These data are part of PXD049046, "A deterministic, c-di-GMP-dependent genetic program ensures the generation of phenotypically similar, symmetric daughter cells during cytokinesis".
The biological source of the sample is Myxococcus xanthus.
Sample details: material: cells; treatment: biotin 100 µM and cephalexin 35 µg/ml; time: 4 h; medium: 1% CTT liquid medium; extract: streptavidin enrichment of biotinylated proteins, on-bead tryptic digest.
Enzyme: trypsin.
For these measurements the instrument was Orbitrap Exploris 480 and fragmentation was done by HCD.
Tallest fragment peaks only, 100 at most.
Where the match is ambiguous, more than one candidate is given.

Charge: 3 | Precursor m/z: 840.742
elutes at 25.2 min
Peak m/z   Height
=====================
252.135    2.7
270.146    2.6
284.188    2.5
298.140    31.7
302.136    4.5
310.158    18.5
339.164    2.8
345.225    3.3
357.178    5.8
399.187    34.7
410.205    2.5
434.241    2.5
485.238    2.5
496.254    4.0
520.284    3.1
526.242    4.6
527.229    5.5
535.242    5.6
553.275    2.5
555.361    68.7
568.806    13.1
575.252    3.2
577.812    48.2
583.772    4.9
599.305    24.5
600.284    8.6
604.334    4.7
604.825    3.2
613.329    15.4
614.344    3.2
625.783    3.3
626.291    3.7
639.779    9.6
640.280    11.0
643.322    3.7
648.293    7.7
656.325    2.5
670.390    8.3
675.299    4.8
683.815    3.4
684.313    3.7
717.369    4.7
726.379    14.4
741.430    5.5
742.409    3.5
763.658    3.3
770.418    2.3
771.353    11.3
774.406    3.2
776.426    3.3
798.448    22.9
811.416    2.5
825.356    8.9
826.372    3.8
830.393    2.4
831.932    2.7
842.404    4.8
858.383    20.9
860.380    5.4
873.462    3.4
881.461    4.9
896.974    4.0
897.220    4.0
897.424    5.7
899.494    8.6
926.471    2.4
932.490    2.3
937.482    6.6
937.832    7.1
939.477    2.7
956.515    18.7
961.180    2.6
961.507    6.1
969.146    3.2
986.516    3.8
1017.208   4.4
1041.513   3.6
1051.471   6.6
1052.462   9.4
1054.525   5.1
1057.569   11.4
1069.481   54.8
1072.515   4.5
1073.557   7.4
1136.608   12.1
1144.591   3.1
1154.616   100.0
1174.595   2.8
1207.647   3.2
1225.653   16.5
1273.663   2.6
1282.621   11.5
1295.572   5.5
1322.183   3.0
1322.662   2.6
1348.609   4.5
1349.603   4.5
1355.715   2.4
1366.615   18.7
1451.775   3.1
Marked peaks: nothing assigned
Likeliest peptide: no confident match